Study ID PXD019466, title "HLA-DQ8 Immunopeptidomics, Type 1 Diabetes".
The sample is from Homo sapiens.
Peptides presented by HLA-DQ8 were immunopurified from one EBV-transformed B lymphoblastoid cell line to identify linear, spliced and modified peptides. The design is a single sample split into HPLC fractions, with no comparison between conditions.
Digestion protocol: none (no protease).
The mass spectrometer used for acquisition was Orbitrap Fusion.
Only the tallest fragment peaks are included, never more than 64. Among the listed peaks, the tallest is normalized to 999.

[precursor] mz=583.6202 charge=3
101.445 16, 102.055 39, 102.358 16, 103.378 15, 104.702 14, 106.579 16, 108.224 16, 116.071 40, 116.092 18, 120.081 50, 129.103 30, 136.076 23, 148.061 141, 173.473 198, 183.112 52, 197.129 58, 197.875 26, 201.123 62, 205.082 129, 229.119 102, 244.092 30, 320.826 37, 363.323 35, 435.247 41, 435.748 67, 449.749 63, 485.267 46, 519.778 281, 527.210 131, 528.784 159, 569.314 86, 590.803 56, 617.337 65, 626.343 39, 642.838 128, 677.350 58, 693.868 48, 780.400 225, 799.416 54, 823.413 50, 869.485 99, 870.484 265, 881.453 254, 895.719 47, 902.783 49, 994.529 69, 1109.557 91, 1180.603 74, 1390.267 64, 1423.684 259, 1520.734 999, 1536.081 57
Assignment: IDPDQADITYEGRQK
Probability correct: 0.99
Not ruled out: none
Formula: C74H117N21O28; Theoretical neutral mass: 1747.8377 Da; Error: +0.6 ppm; Bonds covered: 8 of 14; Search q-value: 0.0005; Precursor neutral mass: 1747.839 Da; Residues whose order the peaks leave open: I1-D2, D4-Q5, E11-K15
Peak labels: 617.337 y5; 780.400 y6; 881.453 y7; 994.529 y8; 1109.557 y9; 1180.603 y10; 590.803 y10(2+); 1423.684 y12; 1520.734 y13; 229.119 b2; 129.103 y1-18; 201.123 a2; 244.092 internal DQ; 527.210 internal PDQAD; 102.055 imm. E; 136.076 imm. Y